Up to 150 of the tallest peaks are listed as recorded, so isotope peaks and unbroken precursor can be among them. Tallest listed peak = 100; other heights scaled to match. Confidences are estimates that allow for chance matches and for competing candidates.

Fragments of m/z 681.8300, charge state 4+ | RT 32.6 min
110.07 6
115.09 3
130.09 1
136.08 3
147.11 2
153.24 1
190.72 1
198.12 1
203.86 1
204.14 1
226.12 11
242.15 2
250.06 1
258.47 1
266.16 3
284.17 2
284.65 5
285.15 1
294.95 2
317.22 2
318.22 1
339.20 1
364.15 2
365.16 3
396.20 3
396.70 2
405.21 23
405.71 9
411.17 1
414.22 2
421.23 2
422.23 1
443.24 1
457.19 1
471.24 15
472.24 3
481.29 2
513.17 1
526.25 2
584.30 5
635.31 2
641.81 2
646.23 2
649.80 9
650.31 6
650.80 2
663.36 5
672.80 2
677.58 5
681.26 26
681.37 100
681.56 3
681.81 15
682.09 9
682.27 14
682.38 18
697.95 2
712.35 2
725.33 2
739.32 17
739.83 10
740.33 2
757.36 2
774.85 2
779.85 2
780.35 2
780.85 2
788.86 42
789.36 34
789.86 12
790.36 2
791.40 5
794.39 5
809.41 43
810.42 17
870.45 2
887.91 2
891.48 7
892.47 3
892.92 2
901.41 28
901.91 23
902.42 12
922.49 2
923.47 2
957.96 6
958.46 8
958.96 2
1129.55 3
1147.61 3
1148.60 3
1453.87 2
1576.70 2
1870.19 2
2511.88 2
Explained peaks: y1+ at 147.11; y2+ at 284.17; y3+ at 421.23; y4+ at 584.30; y5+ at 712.35; y6+ at 809.41; y6++ at 405.21; y7+ at 922.49; y9+ at 1147.61; b3+ at 414.22; b4+ at 471.24; b5++ at 284.65; b7+ at 794.39; b14++ at 739.32; b15+ at 1576.70; b15++ at 788.86; b15+++ at 526.25; b17++ at 901.41; b18++ at 957.96; y1-NH3+ at 130.09; y2-H2O+ at 266.16; y13-H2O++ at 791.40; b3-H2O+ at 396.20; b15-H2O++ at 779.85; a4+ at 443.24; internal PQ-CO at 198.12; internal PQ at 226.12; internal QL at 242.15; imm(H) at 110.07; imm(Y) at 136.08; b5++ isotope at 285.15; y6++ isotope at 405.71; b4+ isotope at 472.24; b14++ isotope at 739.83; b14++ 2nd isotope at 740.33; b15-H2O++ isotope at 780.35; b15-H2O++ 2nd isotope at 780.85; b15++ isotope at 789.36; b15++ 2nd isotope at 789.86; b15++ 3rd isotope at 790.36; y6+ isotope at 810.42; b17++ isotope at 901.91; b17++ 2nd isotope at 902.42; b18++ isotope at 958.46; b18++ 2nd isotope at 958.96; y9+ isotope at 1148.60
Candidate peptides: {"REQGPPEEGSGSHEVPQLPQYHHK with an M+1 precursor": "highly likely, 90%"}
Modified residues: none
Calculated mass: 2722.2848 Da
Protein: Tyrosine-protein phosphatase non-receptor type 14 (PTPN14, Q15678)
Position in protein: 672-695
Measured neutral mass: 2723.291 Da (M+1 peak)
Order not shown by the fragments: R1-Q3, P6-E7, E8-E14, P16-Q17

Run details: The sample was obtained from Homo sapiens. Frag. method: HCD.